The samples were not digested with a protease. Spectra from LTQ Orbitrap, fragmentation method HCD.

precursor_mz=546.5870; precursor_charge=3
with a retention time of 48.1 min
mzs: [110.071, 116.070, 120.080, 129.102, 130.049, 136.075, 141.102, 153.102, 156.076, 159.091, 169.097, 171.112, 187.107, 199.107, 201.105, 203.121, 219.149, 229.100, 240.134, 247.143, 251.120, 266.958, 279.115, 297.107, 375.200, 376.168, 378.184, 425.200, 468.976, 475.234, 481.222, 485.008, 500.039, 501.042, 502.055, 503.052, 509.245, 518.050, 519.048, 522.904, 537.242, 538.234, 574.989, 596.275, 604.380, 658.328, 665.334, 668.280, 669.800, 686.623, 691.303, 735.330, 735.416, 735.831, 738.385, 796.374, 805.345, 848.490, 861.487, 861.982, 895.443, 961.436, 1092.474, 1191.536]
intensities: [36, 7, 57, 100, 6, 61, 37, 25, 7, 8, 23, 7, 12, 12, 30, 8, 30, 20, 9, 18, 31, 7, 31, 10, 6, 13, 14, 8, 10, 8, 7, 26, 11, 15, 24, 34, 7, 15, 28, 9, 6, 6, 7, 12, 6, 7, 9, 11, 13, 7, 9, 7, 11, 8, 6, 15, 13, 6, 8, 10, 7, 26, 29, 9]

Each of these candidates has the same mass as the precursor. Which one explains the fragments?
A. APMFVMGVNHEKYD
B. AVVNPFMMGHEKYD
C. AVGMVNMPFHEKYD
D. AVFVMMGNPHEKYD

APMFVMGVNHEKYD (A).

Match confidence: 99%
Peak annotations: 297.107 = y2 +YD, 425.200 = y3 +K, 691.303 = y5 +HE, 805.345 = y6 +N, 961.436 = y8 +GV, 481.222 = y8^2, 1092.474 = y9 +M, 1191.536 = y10 +V, 596.275 = y10^2, 735.330 = y12^2 +MF, 522.904 = y13^3 +P, 169.097 = b2 +AP, 141.102 = a2, 376.168 = internal PMF, 378.184 = internal MFV, 475.234 = internal PMFV, 509.245 = internal NHEK, 110.071 = H immonium, 120.080 = F immonium, 136.075 = Y immonium, 735.831 = y12^2+i